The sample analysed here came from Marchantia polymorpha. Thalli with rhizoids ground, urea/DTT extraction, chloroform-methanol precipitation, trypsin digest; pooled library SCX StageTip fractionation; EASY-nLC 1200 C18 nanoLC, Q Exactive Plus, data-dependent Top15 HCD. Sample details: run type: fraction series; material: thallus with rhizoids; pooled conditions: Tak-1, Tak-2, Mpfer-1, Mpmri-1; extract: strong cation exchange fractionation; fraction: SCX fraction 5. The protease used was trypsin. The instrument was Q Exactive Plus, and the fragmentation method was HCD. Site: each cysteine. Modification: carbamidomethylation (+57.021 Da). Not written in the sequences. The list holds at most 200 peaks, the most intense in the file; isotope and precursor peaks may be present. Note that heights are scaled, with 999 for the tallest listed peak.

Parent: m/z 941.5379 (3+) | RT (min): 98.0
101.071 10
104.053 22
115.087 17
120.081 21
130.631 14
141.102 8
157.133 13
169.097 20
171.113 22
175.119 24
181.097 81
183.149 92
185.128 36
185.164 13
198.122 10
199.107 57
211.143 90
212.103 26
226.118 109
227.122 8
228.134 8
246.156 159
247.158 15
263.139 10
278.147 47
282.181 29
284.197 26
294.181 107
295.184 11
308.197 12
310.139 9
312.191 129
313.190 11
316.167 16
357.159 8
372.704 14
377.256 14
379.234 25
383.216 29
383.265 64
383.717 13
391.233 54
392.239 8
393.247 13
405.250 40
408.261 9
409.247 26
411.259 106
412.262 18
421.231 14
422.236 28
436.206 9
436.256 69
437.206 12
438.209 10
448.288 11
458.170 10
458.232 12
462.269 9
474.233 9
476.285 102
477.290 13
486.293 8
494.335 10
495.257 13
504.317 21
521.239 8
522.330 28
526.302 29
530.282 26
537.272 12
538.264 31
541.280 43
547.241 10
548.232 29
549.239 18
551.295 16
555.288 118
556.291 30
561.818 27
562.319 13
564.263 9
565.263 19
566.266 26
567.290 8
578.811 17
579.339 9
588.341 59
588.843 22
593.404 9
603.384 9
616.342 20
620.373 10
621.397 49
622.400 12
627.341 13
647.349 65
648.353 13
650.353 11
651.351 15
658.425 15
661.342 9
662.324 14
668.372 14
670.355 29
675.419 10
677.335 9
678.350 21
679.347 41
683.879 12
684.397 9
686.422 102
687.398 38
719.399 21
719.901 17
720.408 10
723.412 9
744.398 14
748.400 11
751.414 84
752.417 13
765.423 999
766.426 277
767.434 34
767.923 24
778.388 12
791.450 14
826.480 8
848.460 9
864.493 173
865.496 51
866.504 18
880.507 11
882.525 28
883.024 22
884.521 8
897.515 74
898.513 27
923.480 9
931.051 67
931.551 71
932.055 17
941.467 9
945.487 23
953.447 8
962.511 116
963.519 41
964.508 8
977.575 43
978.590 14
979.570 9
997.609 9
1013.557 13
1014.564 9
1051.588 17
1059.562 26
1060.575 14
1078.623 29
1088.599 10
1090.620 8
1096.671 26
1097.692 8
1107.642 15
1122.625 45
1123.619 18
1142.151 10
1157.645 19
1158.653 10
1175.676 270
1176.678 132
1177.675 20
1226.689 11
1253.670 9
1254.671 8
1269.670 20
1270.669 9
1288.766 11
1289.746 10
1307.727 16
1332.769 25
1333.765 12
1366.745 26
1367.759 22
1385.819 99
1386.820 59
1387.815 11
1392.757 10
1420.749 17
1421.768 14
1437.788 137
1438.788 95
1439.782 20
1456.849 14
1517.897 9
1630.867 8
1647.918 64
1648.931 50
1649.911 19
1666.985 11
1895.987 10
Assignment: ALMPQPLPNPPPLAPLPTLVPLPPDAR
How sure: 99%
PTMs: none | Molecular formula: C133H216N32O33S | Intensity explained: 75% | Order taken from the database: A1-L2, P4-Q5, P6-L7, P8-N9
Peak labels:
y7: 765.423
y7 M+1: 766.426
y11: 1175.676
y8: 864.493
y2: 246.156
b14: 1437.788
y11 M+1: 1176.678
int LPT: 312.191
y5: 555.288
b9: 962.511
int PQ: 226.118
int LPT-H2O: 294.181
int PTLV: 411.259
int PPPLA: 476.285
y13: 1385.819
b14 M+1: 1438.788
int PL-CO: 183.149
int PL: 211.143
b7: 751.414
y3++: 181.097
y18++ M+1: 931.551
int PQPL: 436.256
y18++: 931.051
int PQPLPN: 647.349
b16: 1647.918
y13 M+1: 1386.820
y11++: 588.341
int PT: 199.107
y8 M+1: 865.496
b16 M+1: 1648.931
int PLPTLV: 621.397
y5++: 278.147
y9: 977.575
b5: 541.280
b9 M+1: 963.519
int PPPL: 405.250
b2: 185.128
y7 M+2: 767.434
y5-NH3: 538.264
y5 M+1: 556.291
y7++: 383.216
int PLA: 282.181
y10: 1078.623
int PLPTL: 522.330
int PLPN: 422.236
y17++: 882.525
b10: 1059.562
int PN: 212.103
b13: 1366.745
int PPLA: 379.234
y1: 175.119
b9-NH3: 945.487
int PT-CO: 171.113
b13 M+1: 1367.759
y11++ M+1: 588.843
y17++ M+1: 883.024
M immonium: 104.053
b14 M+2: 1439.782
y11 M+2: 1177.675
int AP: 169.097
int PLPNPP: 616.342
int PTLV M+1: 412.262
y8 M+2: 866.504
y18++ M+2: 932.055
b3: 316.167
y6-NH3: 651.351
y2 M+1: 247.158
y6: 668.372
y14: 1456.849
int PPPLA M+1: 477.290
b7 M+1: 752.417
y7++ M+1: 383.717
a2: 157.133
int PQPLPN M+1: 648.353
y5-H2O: 537.272
int PLP: 308.197
int PLPTLV M+1: 622.400
y4: 458.232
y12: 1288.766
y7-NH3: 748.400
int LPT-H2O M+1: 295.184
y16: 1666.985
y13 M+2: 1387.815
Q immonium: 101.071
int PQ-CO: 198.122
int PPD: 310.139
y11-H2O++: 579.339
b12: 1253.670
b12 M+1: 1254.671
int MPQ: 357.159
int AP-CO: 141.102
int PQ M+1: 227.122